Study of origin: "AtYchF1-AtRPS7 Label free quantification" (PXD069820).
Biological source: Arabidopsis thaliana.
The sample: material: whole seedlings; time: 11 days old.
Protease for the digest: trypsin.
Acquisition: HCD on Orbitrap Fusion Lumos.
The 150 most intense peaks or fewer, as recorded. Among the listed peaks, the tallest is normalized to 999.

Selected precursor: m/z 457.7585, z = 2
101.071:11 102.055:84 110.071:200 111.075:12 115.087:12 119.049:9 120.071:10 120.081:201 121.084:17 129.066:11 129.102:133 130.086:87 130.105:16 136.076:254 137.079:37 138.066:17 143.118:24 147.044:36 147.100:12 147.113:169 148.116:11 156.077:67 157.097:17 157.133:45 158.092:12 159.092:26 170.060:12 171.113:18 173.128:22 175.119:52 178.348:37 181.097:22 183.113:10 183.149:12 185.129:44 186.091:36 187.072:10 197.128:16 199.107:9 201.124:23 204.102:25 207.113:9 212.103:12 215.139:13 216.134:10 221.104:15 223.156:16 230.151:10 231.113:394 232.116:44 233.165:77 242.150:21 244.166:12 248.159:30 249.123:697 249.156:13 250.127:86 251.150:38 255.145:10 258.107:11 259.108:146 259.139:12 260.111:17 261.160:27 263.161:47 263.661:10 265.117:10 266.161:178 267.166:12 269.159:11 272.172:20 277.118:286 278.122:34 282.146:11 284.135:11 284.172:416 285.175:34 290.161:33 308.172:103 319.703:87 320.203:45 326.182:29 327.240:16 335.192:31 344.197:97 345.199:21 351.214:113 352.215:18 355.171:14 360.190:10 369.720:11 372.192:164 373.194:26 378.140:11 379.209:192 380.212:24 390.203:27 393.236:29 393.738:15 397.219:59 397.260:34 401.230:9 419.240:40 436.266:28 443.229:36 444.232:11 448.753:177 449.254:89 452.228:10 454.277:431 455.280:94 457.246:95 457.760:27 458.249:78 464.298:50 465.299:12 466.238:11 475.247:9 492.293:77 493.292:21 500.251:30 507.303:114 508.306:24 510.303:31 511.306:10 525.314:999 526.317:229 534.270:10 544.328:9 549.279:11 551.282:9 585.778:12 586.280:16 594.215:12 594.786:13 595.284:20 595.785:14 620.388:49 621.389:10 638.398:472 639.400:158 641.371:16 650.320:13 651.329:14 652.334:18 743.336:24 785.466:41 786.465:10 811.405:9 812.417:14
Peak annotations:
m/z 147.113: y(1) +K
m/z 284.172: y(2) +H
m/z 454.277: y(4) +GL
m/z 525.314: y(5) +A
m/z 263.161: y(5)++
m/z 638.398: y(6) +I
m/z 319.703: y(6)++
m/z 785.466: y(7) +F
m/z 393.236: y(7)++
m/z 277.118: b(2) +EF
m/z 390.203: b(3) +I
m/z 129.102: y(1)-H2O
m/z 130.086: y(1)-NH3
m/z 266.161: y(2)-H2O
m/z 436.266: y(4)-H2O
m/z 259.108: b(2)-H2O
m/z 372.192: b(3)-H2O
m/z 443.229: b(4)-H2O
m/z 500.251: b(5)-H2O
m/z 102.055: a(1)
m/z 249.123: a(2)
m/z 448.753: precursor-H2O++
m/z 457.760: precursor++
m/z 101.071: int. AG-CO
m/z 129.066: int. AG
m/z 143.118: int. GL-CO
m/z 157.133: int. IA-CO
m/z 171.113: int. GL
m/z 185.129: int. IA
m/z 223.156: int. LH-CO
m/z 233.165: int. FI-CO
m/z 242.150: int. IAG
m/z 251.150: int. LH
m/z 261.160: int. FI
m/z 308.172: int. GLH
m/z 379.209: int. AGLH
m/z 110.071: H immonium
m/z 120.081: F immonium
m/z 111.075: H immonium isotope
m/z 121.084: F immonium isotope
m/z 130.105: y(1)-H2O isotope
m/z 148.116: y(1) isotope
m/z 250.127: a(2) isotope
m/z 260.111: b(2)-H2O isotope
m/z 263.661: y(5)++ isotope
m/z 267.166: y(2)-H2O isotope
m/z 278.122: b(2) isotope
m/z 285.175: y(2) isotope
m/z 320.203: y(6)++ isotope
m/z 373.194: b(3)-H2O isotope
m/z 380.212: int. AGLH isotope
m/z 393.738: y(7)++ isotope
m/z 444.232: b(4)-H2O isotope
m/z 449.254: precursor-H2O++ isotope
m/z 455.280: y(4) isotope
m/z 526.317: y(5) isotope
m/z 639.400: y(6) isotope
m/z 786.465: y(7) isotope
Rank 1: EFIAGLHK (very strong)
Molecular formula: C43H67N11O11
Precursor mass error: +0.3 ppm
Matched intensity: 70%
Bonds covered: 6 of 7
Residues the ladder does not order: G5-L6